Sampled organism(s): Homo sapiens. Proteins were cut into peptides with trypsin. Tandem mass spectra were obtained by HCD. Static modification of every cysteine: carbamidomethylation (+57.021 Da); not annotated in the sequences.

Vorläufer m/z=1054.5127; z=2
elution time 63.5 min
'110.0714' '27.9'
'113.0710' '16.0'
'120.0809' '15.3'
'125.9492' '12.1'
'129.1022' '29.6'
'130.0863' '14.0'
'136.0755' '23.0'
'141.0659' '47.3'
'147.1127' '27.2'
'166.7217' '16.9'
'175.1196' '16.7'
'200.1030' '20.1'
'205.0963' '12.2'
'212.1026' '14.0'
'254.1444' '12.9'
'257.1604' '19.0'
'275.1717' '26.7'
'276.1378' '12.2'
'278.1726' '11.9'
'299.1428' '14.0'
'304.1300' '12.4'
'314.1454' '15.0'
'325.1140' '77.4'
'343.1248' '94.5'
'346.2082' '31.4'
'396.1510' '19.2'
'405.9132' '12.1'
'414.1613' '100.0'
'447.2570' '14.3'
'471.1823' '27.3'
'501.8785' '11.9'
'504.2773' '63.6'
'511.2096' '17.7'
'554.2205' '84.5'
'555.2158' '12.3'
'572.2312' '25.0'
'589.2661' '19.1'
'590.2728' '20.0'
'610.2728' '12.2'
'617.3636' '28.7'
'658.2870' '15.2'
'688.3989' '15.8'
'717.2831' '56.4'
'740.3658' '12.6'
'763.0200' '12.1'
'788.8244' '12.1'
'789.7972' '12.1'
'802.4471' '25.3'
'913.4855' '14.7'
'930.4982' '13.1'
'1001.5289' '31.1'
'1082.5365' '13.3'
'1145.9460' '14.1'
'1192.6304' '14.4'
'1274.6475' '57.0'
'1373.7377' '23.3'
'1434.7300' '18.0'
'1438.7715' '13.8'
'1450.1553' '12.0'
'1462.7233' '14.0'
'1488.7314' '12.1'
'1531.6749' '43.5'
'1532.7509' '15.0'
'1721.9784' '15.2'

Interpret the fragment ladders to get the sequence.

Neutral mass 2107.011 Da (precursor m/z 1054.5127, 2+).

y ions: C-terminus first, starting mass water plus a proton (19.018):
y1 147.1127: +128.0949 = K
y2 275.1717: +128.0590 = Q
y3 346.2082: +71.0365 = A
y4 447.2570: +101.0488 = T
y5 504.2773: +57.0203 = G
y6 617.3636: +113.0863 = L/I
y7 688.3989: +71.0353 = A
y8 802.4471: +114.0482 = N
y9 930.4982: +128.0511 = Q
y10 1001.5289: +71.0307 = A
y12 1274.6475: +273.1186 = tentatively C(+57.02) + L/I, or S + W, order unknown
What is left from the last y ion to MH+: 833.37 = residues left unassigned

Beginning at a proton (1.007), read the b ions from the N-terminus:
b1 141.0659: +140.0586 = P with the terminal +43.01
b3 343.1248: +202.0589 = tentatively A + M, or D + S, order unknown
b4 414.1613: +71.0365 = A
b5 471.1823: +57.0210 = G
b6 572.2312: +101.0489 = T

From b 572.2312, y 1274.6475 and the neutral mass: 262.15 = tentatively V + Y, order unknown

These singly charged ions give only part of the sequence: (carb)-P<202.0589>AGT<262.15><273.1186>AQNALGTAQK. L is written for L/I.

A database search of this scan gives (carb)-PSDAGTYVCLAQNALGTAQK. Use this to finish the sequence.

- SD: calculated 202.059, observed 202.0589
- YV: calculated 262.132, observed 262.15
- C(cam)L: calculated 273.115, observed 273.1186
Peptide mass: 2107.000 Da (calculated).

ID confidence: high
Peak assignments:
414.1613  b4
343.1248  b3
554.2205  b6-H2O
325.1140  b3-H2O
504.2773  y5
1274.6475  y12
717.2831  b7-H2O
141.0659  b1
346.2082  y3
1001.5289  y10
129.1022  y1-H2O
617.3636  y6
471.1823  b5
147.1127  y1
275.1717  y2
802.4471  y8
572.2312  b6
136.0755  Y immonium
200.1030  a2
396.1510  b4-H2O
257.1604  y2-H2O
113.0710  a1
688.3989  y7
314.1454  internal AQN
447.2570  y4
130.0863  y1-NH3
930.4982  y9